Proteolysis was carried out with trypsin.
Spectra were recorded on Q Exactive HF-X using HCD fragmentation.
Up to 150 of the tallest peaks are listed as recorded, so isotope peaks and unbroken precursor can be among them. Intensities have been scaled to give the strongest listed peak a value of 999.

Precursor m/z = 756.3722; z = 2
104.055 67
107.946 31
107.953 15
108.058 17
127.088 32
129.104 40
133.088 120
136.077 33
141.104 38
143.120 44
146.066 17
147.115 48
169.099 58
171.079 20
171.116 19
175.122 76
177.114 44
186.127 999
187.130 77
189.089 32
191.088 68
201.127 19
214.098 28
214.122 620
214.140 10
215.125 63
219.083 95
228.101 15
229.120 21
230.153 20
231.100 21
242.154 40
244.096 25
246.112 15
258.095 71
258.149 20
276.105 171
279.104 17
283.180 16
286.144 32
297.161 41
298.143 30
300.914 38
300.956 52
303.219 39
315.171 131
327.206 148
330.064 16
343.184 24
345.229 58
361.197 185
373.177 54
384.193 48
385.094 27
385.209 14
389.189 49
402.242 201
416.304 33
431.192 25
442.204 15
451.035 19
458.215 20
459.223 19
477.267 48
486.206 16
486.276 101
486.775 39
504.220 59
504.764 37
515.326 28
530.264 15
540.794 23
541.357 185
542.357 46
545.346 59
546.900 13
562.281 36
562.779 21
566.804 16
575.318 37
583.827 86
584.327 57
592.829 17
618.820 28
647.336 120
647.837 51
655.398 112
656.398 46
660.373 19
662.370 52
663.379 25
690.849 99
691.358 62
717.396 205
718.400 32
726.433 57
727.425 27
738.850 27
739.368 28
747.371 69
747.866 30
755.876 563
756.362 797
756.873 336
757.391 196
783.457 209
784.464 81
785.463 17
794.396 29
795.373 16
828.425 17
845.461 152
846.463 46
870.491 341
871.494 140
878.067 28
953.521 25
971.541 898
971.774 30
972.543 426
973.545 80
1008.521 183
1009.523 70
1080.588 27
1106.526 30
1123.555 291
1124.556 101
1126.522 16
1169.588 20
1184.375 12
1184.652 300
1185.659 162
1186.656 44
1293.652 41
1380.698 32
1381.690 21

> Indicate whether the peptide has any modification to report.
None to report.

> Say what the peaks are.
| m/z | ion |
|---|---|
| 147.115 | y1 |
| 303.219 | y2 |
| 416.304 | y3 |
| 545.346 | y4 |
| 660.373 | y5 |
| 717.396 | y6 |
| 845.461 | y7 |
| 1008.521 | y8 |
| 504.764 | y8^2+ |
| 1123.555 | y9 |
| 562.281 | y9^2+ |
| 618.820 | y10^2+ |
| 1293.652 | y11 |
| 647.336 | y11^2+ |
| 1380.698 | y12 |
| 690.849 | y12^2+ |
| 219.083 | b2 |
| 276.105 | b3 |
| 389.189 | b4 |
| 504.220 | b5 |
| 129.104 | y1-18 |
| 828.425 | y7-17 |
| 1106.526 | y9-17 |
| 258.095 | b3-18 |
| 486.206 | b5-18 |
| 191.088 | a2 |
| 361.197 | a4 |
| 747.371 | precursor-18^2+ |
| 258.149 | int(SGI) |
| 286.144 | int(GID) |
| 373.177 | int(SGID) |
| 104.055 | imm(M) |
| 136.077 | imm(Y) |
| 562.779 | y9^2+ isotope |
| 647.837 | y11^2+ isotope |
| 718.400 | y6 isotope |
| 747.866 | precursor-18^2+ isotope |
| 846.463 | y7 isotope |
| 1009.523 | y8 isotope |
| 1124.556 | y9 isotope |
| 1381.690 | y12 isotope |

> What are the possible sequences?
MSGIDYQGDEIRK
Assignment confidence: very strong, 99%

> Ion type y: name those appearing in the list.
y1, y2, y3, y4, y5, y6, y7, y8, y9, y10, y11 and y12.

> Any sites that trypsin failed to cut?
Yes: after R12 (1 in all).

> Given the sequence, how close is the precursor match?
Expected m/z 756.3616; deviation +14.1 ppm.

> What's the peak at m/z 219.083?
The peak at m/z 219.083 comes from b2, that is, the first 2 residues (MS), charge 1+.